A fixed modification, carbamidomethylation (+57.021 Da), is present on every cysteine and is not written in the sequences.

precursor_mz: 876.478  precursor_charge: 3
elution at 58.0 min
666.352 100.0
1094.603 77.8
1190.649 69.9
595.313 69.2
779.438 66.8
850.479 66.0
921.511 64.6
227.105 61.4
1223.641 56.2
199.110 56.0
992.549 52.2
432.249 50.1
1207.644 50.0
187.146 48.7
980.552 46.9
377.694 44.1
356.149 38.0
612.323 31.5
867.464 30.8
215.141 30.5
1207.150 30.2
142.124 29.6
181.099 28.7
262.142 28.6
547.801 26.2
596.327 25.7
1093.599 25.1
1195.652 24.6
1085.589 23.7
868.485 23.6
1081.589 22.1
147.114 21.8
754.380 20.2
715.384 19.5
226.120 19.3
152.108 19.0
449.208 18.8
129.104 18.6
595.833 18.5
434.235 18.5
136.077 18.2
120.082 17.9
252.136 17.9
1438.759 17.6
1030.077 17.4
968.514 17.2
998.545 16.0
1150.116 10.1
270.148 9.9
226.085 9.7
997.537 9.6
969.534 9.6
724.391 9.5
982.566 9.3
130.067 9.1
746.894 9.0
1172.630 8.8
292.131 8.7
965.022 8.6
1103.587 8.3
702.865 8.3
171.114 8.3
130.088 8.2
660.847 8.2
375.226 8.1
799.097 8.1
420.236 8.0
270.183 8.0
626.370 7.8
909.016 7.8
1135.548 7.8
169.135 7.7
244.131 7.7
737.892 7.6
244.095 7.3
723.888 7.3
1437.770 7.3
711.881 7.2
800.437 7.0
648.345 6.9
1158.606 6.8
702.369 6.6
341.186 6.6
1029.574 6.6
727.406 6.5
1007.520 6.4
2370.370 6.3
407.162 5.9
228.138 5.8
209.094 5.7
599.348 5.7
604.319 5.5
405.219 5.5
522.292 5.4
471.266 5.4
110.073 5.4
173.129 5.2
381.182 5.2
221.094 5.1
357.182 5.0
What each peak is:
y1 +K: 147.114
y2 +D: 262.142
y3 +L: 375.226
y4 +G: 432.249
y5 +Y: 595.313
y6 +A: 666.352
y7 +L: 779.438
y8 +A: 850.479
y9 +A: 921.511
y10 +A: 992.549
y11 +T: 1093.599
y12 +P: 1190.649
y12^2: 595.833
y1-18: 129.104
y1-17: 130.088
y2-18: 244.131
y6-18: 648.345
a2: 215.141
int PTA-18: 252.136
int PTA: 270.148
int AYG: 292.131
int PTAA: 341.186
int INE: 357.182
int LAYG: 405.219
int YGLD: 449.208
Imm-Y: 136.077
Assignment: Q[Deamidated]ISGLNVLRVINEPTAAALAYGLDK
ID confidence: 55%
Alternative assignments: QISGLN[Deamidated]VLRVINEPTAAALAYGLDK [25%]; QISGLNVLRVIN[Deamidated]EPTAAALAYGLDK [10%]; anything else [10%]
The fragments leave the site open.
Protein: Stress-70 protein, mitochondrial (HSPA9, P38646)

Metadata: Sample source (organism): Homo sapiens. MS2 fragmentation method: HCD.